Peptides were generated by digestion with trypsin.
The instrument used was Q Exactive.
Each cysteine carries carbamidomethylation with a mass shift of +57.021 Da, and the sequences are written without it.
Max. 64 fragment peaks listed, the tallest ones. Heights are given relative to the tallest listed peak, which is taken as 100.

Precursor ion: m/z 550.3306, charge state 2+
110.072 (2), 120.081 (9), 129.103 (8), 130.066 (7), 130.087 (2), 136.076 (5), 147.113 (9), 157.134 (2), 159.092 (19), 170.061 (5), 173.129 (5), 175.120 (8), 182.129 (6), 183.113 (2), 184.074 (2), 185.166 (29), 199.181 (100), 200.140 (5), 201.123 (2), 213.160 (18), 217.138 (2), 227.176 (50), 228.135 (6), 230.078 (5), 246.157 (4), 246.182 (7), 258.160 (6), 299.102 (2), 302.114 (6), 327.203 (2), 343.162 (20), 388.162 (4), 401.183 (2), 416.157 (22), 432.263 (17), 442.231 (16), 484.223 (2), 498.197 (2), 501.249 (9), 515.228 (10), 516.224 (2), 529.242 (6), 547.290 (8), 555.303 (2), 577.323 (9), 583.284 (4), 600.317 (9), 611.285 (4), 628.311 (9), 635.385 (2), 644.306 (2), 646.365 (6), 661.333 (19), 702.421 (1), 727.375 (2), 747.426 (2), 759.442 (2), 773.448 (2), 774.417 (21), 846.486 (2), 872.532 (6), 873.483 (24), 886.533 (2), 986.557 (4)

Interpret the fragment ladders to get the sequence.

Given a precursor m/z of 550.3306 and a charge of 2+, the neutral mass equals 1098.647 Da.

For the y series, read from the C-terminus and start from water plus a proton (19.018):
y1 147.113: +128.095 = K
y2 246.182: +99.069 = V
y3 432.263: +186.081 = W
y4 547.290: +115.027 = D
y5 661.333: +114.043 = N
y6 774.417: +113.084 = L/I
y7 873.483: +99.066 = V
Subtract the last y ion from the whole peptide (MH+): 226.17 = perhaps L/I + L/I

Putting the steps together: [226.17 Da]VLNDWVK. This is not a full sequence. Each L may be isoleucine.

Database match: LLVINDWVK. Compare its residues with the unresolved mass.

Gap 226.17 -> LL (226.168)
Peptide mass: 1098.644 Da (calculated).

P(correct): 99%
Ions assigned:
  129.103 y1-H2O
  130.087 y1-NH3
  147.113 y1
  159.092 Imm-W
  185.166 internal LV-CO
  199.181 a2
  200.140 internal IN-CO
  213.160 internal LV
  227.176 b2
  228.135 internal IN
  230.078 internal ND
  246.182 y2
  302.114 internal DW
  327.203 internal VIN
  343.162 internal IND
  401.183 internal DWV
  416.157 internal NDW
  432.263 y3
  442.231 internal VIND
  515.228 internal NDWV
  529.242 internal INDW
  547.290 y4
  644.306 y5-NH3
  661.333 y5
  774.417 y6
  873.483 y7